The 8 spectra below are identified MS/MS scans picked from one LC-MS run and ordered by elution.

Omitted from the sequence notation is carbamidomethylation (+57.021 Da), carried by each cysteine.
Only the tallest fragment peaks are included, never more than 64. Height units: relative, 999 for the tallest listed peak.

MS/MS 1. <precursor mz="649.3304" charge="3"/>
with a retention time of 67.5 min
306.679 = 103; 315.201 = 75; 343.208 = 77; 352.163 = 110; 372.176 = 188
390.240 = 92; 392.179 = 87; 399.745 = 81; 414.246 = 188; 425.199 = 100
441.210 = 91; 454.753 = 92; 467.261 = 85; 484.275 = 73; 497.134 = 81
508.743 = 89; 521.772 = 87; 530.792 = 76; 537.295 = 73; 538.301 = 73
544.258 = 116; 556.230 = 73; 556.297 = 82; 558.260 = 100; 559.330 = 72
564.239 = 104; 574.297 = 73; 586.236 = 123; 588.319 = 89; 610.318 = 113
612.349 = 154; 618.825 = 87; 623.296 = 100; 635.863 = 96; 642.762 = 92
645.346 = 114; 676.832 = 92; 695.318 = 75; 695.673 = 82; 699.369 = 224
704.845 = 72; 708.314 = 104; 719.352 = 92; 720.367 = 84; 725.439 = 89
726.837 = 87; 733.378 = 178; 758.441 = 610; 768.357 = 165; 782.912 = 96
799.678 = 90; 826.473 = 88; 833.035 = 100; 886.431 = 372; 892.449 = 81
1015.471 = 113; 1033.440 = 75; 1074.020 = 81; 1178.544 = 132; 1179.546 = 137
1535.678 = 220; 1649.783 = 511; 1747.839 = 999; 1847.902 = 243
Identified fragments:
- 390.24: y3 +KDK
- 537.30: y4 +F
- 886.43: y7 +GEY
- 1015.47: y8 +E
- 1178.54: y9 +Y
- 1535.68: y12 +EEV
- 768.36: y12++
- 1747.84: y14 +VI
- 695.32: y11-NH3++
- 372.18: int. IEE
- 392.18: int. EVY
- 1179.55: y9 isotope
Candidate: VVVIEEVYEGEYFKDK
How sure: 0.90
PTMs: none | Cleavages seen: 7 of 15 | Order not shown by the fragments: V3-I4, E5-V7, G10-Y12, K14-K16

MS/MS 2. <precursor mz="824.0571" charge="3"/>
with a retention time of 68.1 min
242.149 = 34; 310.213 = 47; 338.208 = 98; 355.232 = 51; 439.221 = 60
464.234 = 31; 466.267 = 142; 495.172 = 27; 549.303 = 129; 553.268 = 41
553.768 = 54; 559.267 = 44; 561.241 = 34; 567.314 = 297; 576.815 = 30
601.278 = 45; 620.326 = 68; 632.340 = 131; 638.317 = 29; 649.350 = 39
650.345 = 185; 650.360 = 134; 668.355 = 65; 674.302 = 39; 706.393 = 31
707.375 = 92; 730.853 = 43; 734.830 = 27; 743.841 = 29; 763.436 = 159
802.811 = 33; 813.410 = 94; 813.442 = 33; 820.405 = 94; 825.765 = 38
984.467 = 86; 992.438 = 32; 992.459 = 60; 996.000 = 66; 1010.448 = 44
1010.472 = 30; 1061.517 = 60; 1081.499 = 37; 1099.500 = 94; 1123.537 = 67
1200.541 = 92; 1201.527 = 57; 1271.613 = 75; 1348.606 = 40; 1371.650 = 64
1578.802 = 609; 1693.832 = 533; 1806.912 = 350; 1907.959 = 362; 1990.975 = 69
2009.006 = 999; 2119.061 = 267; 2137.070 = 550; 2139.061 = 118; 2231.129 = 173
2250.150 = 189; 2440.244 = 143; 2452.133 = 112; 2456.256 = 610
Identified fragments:
- 439.22: y3 +EYK
- 649.35: y5 +PI
- 984.47: y8 +YDG
- 1099.50: y9 +D
- 1200.54: y10 +T
- 674.30: y11++ +F
- 730.85: y12++ +I
- 1010.47: b9
- 1123.54: b10 +I
- 1371.65: b12 +FT
- 743.84: b13++ +D
- 632.34: y5-NH3
- 1081.50: y9-H2O
- 992.46: b9-H2O
- 553.27: b10-H2O++
- 553.77: b10-NH3++
- 734.83: b13-H2O++
Candidate: KYVMDSQGTIFTDYDGPIEYK
How sure: 0.90
PTMs: none | Cleavages seen: 7 of 20 | Order not shown by the fragments: K1-T9, Y14-G16, P17-I18, E19-K21

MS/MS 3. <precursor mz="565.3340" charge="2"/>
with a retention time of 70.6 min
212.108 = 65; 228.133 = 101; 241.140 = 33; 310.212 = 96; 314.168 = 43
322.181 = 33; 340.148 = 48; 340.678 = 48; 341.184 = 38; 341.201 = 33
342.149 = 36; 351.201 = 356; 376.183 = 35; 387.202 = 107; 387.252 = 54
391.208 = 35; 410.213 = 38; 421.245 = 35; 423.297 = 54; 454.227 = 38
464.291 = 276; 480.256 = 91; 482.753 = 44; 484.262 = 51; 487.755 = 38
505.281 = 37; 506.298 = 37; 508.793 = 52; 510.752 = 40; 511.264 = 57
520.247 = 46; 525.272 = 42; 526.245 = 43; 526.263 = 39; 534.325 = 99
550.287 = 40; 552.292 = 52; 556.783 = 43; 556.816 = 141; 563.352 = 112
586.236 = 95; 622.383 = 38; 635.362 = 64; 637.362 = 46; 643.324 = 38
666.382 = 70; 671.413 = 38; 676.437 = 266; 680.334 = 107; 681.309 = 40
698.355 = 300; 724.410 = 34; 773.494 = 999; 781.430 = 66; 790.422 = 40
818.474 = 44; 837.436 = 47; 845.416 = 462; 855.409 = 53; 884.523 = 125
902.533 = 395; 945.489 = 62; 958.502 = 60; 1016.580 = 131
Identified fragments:
- 351.20: y3 +FGK
- 464.29: y4 +I
- 563.35: y5 +V
- 676.44: y6 +L
- 773.49: y7 +P
- 387.25: y7++
- 902.53: y8 +E
- 1016.58: y9 +N
- 508.79: y9++
- 228.13: b2 +LN
- 454.23: b4 +EP
- 666.38: b6 +LV
- 884.52: y8-H2O
- 340.15: b3-NH3
- 550.29: b5-NH3
- 556.82: prec-NH3++
- 310.21: int. PLV
- 423.30: int. PLVI
Candidate: LNEPLVIFGK
How sure: 0.99
PTMs: none | Cleavages seen: 7 of 9 | Order not shown by the fragments: F8-K10

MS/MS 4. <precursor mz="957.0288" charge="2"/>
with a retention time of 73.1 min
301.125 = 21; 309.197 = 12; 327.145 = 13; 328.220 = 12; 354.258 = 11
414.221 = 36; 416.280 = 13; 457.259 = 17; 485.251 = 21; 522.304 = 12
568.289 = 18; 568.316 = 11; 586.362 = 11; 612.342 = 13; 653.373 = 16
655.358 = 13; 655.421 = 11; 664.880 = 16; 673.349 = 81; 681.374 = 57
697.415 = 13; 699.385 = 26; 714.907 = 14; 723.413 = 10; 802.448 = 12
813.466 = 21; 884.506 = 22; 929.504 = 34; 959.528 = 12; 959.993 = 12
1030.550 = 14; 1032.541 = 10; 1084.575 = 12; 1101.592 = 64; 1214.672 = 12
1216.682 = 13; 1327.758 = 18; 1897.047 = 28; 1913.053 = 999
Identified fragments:
- 673.35: y6
- 929.50: y8 +QK
- 1030.55: y9 +T
- 1101.59: y10 +A
- 1214.67: y11 +L
- 1327.76: y12 +L
- 714.91: y13++ +T
- 301.13: b3 +GGW
- 485.25: b5 +IA
- 699.39: b7 +TL
- 1084.58: y10-NH3
- 568.29: b6-H2O
- 681.37: b7-H2O
- 612.34: b12-NH3++
- 457.26: a5
- 1913.05: prec
- 328.22: int. TLL
Candidate: GGWIATLLATQKPNSIDK
How sure: 0.99
PTMs: none | Cleavages seen: 8 of 17 | Order not shown by the fragments: G1-W3, I4-A5, Q11-K12, P13-K18

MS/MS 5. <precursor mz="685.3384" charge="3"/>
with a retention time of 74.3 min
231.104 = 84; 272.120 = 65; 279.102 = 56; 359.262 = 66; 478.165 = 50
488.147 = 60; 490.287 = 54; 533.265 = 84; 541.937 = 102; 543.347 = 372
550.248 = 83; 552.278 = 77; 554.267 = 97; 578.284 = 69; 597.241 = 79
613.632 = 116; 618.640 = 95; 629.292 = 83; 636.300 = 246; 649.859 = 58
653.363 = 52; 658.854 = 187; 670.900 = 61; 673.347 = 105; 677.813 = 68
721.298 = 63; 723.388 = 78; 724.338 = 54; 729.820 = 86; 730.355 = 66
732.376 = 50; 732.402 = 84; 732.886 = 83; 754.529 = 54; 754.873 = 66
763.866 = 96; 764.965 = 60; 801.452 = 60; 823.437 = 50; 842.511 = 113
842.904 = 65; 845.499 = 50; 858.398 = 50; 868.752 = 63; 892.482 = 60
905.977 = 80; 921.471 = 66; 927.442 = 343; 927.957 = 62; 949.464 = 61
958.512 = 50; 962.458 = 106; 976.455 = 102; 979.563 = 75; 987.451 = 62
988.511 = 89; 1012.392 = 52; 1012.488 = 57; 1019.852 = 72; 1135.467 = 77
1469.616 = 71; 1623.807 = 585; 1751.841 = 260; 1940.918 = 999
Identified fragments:
- 359.26: y3 +VLK
- 543.35: y5 +PS
- 842.51: y7 +WL
- 979.56: y8 +H
- 490.29: y8++
- 658.85: y11++ +SSY
- 732.38: y12++ +F
- 1623.81: y13 +C
- 927.44: y15++ +TE
- 1940.92: y16 +S
- 649.86: y11-H2O++
- 723.39: y12-H2O++
- 962.46: y16-NH3++
Candidate: ISTECFSSYHWLPSVLK
How sure: 0.99
PTMs: only the fixed ones | Cleavages seen: 9 of 16 | Order not shown by the fragments: T3-E4, S7-Y9, W11-L12, P13-S14, V15-K17

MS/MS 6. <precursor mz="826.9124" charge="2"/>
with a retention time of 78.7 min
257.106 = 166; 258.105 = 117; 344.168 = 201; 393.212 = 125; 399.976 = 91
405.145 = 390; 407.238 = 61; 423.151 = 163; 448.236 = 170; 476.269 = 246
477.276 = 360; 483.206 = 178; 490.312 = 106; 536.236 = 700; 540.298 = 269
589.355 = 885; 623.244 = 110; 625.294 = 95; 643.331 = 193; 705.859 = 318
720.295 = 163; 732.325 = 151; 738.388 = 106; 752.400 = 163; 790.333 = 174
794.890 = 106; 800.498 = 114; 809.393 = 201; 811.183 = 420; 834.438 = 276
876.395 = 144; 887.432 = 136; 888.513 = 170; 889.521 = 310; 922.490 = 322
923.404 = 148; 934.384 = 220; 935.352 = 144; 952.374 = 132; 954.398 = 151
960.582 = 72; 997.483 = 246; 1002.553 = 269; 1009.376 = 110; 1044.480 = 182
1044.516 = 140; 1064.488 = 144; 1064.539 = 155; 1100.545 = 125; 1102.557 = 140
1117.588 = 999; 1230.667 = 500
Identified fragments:
- 476.27: y4
- 589.36: y5 +L
- 888.51: y7 +WI
- 1002.55: y8 +N
- 1117.59: y9 +D
- 1230.67: y10 +L
- 423.15: b4
- 536.24: b5 +L
- 1064.49: b9
- 1100.55: y9-NH3
- 405.15: b4-H2O
Candidate: DGSYLDNWILLSEK
How sure: 0.90
PTMs: none | Cleavages seen: 6 of 13 | Order not shown by the fragments: D1-Y4, W8-I9, L11-K14

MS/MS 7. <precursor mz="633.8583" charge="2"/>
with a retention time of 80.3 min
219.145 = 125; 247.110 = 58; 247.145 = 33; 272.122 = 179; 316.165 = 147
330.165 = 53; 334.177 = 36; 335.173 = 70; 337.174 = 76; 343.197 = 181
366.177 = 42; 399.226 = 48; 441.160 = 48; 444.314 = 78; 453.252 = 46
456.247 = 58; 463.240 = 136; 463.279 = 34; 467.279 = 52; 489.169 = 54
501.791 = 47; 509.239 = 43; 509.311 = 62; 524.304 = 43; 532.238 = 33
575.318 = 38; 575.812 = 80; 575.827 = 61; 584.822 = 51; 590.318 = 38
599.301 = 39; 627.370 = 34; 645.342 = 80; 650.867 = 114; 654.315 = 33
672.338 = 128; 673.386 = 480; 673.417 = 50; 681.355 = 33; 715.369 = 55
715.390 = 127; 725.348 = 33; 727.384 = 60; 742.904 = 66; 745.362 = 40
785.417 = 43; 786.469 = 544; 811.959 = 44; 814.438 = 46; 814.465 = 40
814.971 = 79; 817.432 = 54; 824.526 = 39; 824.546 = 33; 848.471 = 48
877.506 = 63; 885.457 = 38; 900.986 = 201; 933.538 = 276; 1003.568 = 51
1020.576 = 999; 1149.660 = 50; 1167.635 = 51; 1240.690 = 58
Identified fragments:
- 444.31: y4
- 673.39: y6 +ND
- 786.47: y7 +L
- 933.54: y8 +F
- 467.28: y8++
- 1020.58: y9 +S
- 1167.64: y10 +F
- 247.15: b2 +VF
- 334.18: b3 +S
- 501.79: y9-H2O++
- 575.32: y10-H2O++
- 575.81: y10-NH3++
- 316.17: b3-H2O
- 463.24: b4-H2O
- 456.25: int. LNDL
Candidate: VFSFLNDLLAK
How sure: 0.99
PTMs: none | Cleavages seen: 6 of 10 | Order not shown by the fragments: N6-D7, L8-K11

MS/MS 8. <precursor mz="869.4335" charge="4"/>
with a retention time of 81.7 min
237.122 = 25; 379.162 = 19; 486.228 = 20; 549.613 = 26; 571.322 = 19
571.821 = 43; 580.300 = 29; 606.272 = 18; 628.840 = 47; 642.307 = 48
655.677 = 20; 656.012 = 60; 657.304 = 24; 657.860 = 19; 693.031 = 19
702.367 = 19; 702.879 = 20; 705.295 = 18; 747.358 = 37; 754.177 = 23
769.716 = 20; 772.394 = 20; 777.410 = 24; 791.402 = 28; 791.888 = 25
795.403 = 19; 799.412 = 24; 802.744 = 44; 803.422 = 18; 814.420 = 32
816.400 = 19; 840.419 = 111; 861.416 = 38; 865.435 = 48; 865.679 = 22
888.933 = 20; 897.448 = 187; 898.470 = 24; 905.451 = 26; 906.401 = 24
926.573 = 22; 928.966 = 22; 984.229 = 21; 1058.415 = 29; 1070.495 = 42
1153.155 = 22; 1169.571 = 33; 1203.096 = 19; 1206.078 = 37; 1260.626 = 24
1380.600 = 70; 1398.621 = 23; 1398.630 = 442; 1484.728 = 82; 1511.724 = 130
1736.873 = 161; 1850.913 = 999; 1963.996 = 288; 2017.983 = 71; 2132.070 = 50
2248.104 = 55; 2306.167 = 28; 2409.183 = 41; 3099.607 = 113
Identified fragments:
- 571.32: y11++
- 628.84: y12++ +D
- 702.37: y13++ +F
- 840.42: y15++ +EF
- 1736.87: y16 +G
- 897.45: y17++ +G
- 1850.91: y18 +G
- 1964.00: y19 +L
- 693.03: y20+++ +L
- 2306.17: y22 +ND
- 1203.10: y23++ +V
- 1070.50: b9
- 1169.57: b10 +V
- 642.31: b11++ +N
- 1398.63: b12 +D
- 1511.72: b13 +L
- 888.93: y17-NH3++
- 705.30: b6-H2O
- 1380.60: b12-H2O
- 747.36: b13-H2O++
- 861.42: b16-NH3++
- 237.12: a2
Candidate: TYTGYHFTVVNDLLGGGEFFDNTVASLRPAGR
How sure: 0.90
PTMs: none | Cleavages seen: 12 of 31 | Order not shown by the fragments: T1-V9, E18-F19, N22-R32

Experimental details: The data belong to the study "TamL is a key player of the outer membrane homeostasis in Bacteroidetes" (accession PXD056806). The analysed material came from Flavobacterium johnsoniae. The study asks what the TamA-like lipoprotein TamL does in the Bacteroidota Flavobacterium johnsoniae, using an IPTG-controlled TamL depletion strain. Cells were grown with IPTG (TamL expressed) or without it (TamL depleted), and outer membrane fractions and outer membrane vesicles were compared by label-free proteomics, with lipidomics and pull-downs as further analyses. The digest was prepared with trypsin. The data come from timsTOF Pro.